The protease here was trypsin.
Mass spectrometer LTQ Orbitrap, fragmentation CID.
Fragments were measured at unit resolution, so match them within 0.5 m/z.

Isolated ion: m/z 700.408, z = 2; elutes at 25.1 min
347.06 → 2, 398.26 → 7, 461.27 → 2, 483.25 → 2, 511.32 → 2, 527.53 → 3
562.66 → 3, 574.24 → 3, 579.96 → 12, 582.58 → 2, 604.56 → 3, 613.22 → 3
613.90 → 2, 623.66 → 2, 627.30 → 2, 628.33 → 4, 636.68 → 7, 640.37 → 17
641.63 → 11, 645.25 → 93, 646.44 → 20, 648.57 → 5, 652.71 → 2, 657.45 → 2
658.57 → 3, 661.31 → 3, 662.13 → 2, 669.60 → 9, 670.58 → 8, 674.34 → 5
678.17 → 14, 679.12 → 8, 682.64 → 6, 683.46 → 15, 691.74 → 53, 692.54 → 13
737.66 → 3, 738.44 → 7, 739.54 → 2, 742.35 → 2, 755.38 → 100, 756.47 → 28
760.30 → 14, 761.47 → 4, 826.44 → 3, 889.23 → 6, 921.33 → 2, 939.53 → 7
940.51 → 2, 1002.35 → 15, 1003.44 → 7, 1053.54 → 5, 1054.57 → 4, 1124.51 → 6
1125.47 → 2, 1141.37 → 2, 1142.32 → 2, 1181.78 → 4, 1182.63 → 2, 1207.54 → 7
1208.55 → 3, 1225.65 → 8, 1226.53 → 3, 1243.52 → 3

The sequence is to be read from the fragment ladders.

Converting the precursor at m/z 700.408 (2+) to neutral mass gives 1398.801 Da.

Series: y; read from: C-terminus; start: water plus a proton (19.018):
y ion 461.27: +442.25 = a gap of unknown composition
y ion 574.24: +112.97 = L/I
y ion 645.25: +71.01 = A
y ion 760.30: +115.05 = D
y ion 1002.35: +242.05 = maybe E + L/I, or K/Q + N; order not shown
Interval from the last y ion to the full peptide (MH+): 397.46 = a gap of unknown composition

We read the b series from the N-terminus, starting from a proton (1.007):
b ion 398.26: +397.25 = a gap of unknown composition
b ion 511.32: +113.06 = L/I
b ion 640.37: +129.05 = E
b ion 755.38: +115.01 = D
b ion 826.44: +71.06 = A
b ion 939.53: +113.09 = L/I
b ion 1053.54: +114.01 = N
b ion 1124.51: +70.97 = A
b ion 1225.65: +101.14 = T
Going from the last b ion to the whole peptide (MH+ minus water): 156.15 = R

The steps fix {397.25}LEDALNATR, where a mass stands for residues that they leave open. L is written for L/I.

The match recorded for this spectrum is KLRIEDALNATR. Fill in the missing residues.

The gap of 397.25 is KLR, calculated 397.280.
Its calculated mass is 1398.794 Da, and the precursor gives 1398.801.

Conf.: 99%
Labelled peaks:
| m/z | ion |
|---|---|
| 755.38 | b(6) |
| 645.25 | y(6) |
| 691.74 | p-H2O 2+ |
| 756.47 | b(6) 13C |
| 646.44 | y(6) 13C |
| 640.37 | b(5) |
| 1002.35 | y(9) |
| 760.30 | y(7) |
| 579.96 | y(10) 2+ |
| 1225.65 | b(11) |
| 1207.54 | b(11)-H2O |
| 738.44 | b(6)-NH3 |
| 398.26 | b(3) |
| 939.53 | b(8) |
| 1003.44 | y(9) 13C |
| 1124.51 | b(10) |
| 1053.54 | b(9) |
| 628.33 | y(6)-NH3 |
| 761.47 | y(7) 13C |
| 826.44 | b(7) |
| 574.24 | y(5) |
| 1226.53 | b(11) 13C |
| 1125.47 | b(10) 13C |
| 940.51 | b(8) 13C |
| 742.35 | y(7)-H2O |
| 461.27 | y(4) |
| 511.32 | b(4) |
| 739.54 | b(6)-NH3 13C |